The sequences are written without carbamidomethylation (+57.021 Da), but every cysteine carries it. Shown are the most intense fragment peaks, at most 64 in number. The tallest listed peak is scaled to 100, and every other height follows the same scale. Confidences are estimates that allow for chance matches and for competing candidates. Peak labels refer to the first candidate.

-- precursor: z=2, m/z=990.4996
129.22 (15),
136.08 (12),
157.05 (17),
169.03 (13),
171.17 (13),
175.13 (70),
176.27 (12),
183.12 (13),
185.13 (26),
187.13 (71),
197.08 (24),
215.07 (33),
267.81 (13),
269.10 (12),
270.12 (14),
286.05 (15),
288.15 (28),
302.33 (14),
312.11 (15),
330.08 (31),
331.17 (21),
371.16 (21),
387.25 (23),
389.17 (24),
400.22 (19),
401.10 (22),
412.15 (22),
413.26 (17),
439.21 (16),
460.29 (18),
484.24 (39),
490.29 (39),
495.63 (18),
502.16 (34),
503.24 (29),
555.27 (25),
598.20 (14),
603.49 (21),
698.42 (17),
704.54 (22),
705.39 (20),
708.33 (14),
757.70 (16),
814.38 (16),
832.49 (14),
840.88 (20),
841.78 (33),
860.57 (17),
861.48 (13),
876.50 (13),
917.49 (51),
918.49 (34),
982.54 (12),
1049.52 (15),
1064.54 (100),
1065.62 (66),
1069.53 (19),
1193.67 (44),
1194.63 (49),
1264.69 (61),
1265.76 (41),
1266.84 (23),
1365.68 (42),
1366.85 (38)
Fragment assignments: y1 +R = 175.13; y3 +VD = 389.17; y4 +T = 490.29; y8 = 860.57; y9 +G = 917.49; y10 +F = 1064.54; y11 +E = 1193.67; y12 +A = 1264.69; y13 +T = 1365.68; b2 +TL = 215.07; b3 +D = 330.08; b4 +G = 387.25; b5 +D = 502.16; y1-18 = 157.05; y3-18 = 371.16; b2-18 = 197.08; b3-18 = 312.11; b5-18 = 484.24; b7-18 = 698.42; a2 = 187.13; y9 isotope = 918.49; y10 isotope = 1065.62; y12 isotope = 1265.76; y13 isotope = 1366.85
Top hit: TLDGDLTAEFGGVTLTVDR (confident)
Modifications: none
Elemental formula: C85H138N22O32
Theoretical neutral mass: 1978.9848 Da
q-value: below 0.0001
From protein: HesB/YadR/YfhF family protein (MSMEG_4272, A0R061)
Position in protein: 60-78
Protein's organism: Mycolicibacterium smegmatis
Precursor neutral mass: 1978.985 Da
Residues whose order the peaks leave open: T1-L2, G12-L15, V17-D18

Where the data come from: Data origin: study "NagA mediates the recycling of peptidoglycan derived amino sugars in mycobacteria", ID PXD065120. The analysed material came from Mycolicibacterium smegmatis. enzyme=trypsin. MS used: Orbitrap Fusion. Fragments were measured at unit resolution, so match them within 0.5 m/z.